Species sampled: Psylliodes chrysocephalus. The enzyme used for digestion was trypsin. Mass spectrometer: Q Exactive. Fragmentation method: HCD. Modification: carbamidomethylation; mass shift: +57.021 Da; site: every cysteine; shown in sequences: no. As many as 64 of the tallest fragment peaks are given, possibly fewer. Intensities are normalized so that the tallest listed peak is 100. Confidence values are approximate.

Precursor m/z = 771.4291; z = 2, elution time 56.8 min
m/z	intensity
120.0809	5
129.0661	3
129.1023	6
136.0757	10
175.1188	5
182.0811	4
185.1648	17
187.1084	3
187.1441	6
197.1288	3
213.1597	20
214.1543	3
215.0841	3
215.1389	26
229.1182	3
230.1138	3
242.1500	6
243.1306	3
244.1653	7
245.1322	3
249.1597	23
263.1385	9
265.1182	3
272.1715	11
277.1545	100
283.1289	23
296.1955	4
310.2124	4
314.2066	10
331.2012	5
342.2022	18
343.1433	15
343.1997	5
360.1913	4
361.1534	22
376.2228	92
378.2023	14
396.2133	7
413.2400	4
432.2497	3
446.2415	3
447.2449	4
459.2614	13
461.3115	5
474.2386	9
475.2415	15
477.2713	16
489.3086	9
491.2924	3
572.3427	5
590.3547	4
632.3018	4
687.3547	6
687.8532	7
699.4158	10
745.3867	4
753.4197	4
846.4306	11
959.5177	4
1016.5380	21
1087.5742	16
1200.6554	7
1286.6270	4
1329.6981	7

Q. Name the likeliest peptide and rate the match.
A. {"IVEIAGLTLQEAER": "very strong"}

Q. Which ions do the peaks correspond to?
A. y1 175.1188 | y5 632.3018 | y6 745.3867 | y7 846.4306 | y8 959.5177 | y9 1016.5380 | y10 1087.5742 | y11 1200.6554 | y12 1329.6981 | b2 213.1597 | b3 342.2022 | a2 185.1648 | a3 314.2066 | internal-IAG 242.1500 | internal-TLQ 343.1997 | internal-VEIA 413.2400

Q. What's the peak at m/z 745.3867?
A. The ion at m/z 745.3867 is y6, corresponding to the last 6 residues (LQEAER), charge 1+.